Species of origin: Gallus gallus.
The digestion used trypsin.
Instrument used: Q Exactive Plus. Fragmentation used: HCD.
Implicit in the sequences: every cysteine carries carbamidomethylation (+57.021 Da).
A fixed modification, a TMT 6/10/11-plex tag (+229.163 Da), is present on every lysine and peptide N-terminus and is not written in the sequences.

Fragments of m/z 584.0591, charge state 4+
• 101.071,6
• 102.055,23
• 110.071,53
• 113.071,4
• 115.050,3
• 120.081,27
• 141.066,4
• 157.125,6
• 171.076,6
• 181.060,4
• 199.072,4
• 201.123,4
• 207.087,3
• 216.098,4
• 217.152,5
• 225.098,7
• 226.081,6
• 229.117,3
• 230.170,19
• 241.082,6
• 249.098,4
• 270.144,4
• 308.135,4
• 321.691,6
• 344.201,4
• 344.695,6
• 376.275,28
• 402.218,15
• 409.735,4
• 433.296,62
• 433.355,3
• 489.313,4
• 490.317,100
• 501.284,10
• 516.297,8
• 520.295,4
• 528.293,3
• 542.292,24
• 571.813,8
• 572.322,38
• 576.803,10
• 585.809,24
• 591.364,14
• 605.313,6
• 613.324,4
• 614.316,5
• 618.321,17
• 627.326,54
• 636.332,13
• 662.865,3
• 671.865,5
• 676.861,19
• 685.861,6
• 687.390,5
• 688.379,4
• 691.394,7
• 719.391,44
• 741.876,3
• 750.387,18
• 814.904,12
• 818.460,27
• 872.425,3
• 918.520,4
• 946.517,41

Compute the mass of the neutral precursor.
That works out to 2332.207 Da: (m/z − 1.00728) × 4.

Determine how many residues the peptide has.
18 residues long.

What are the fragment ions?
101.071 [immonium Q], 102.055 [immonium E], 110.071 [immonium H], 115.050 [int. GG], 120.081 [immonium F], 201.123 [int. TV], 207.087 [int. HS-H2O], 216.098 [int. NT], 217.152 [y2²⁺], 225.098 [int. HS], 229.117 [int. VE], 230.170 [intact tag], 344.201 [y5-H2O²⁺], 344.695 [y5-NH3²⁺], 376.275 [y1], 402.218 [b2], 433.296 [y2], 490.317 [y3], 501.284 [b3], 542.292 [b8²⁺], 572.322 [b4], 576.803 [b9-H2O²⁺], 585.809 [b9²⁺], 591.364 [y4], 627.326 [b10-H2O²⁺], 636.332 [b10²⁺], 676.861 [b11-H2O²⁺], 685.861 [b11²⁺], 687.390 [y5-H2O], 688.379 [y5-NH3], 691.394 [a5], 719.391 [b5], 741.876 [b12-NH3²⁺], 750.387 [b12²⁺], 814.904 [b13²⁺], 818.460 [b6], 918.520 [a7], 946.517 [b7]

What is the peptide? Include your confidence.
#1 GDVAFVQHSTVEENTGGK, 99%

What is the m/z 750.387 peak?
m/z: 750.387 | Ion: b12²⁺ | Description: the first 12 residues (GDVAFVQHSTVE), charge 2+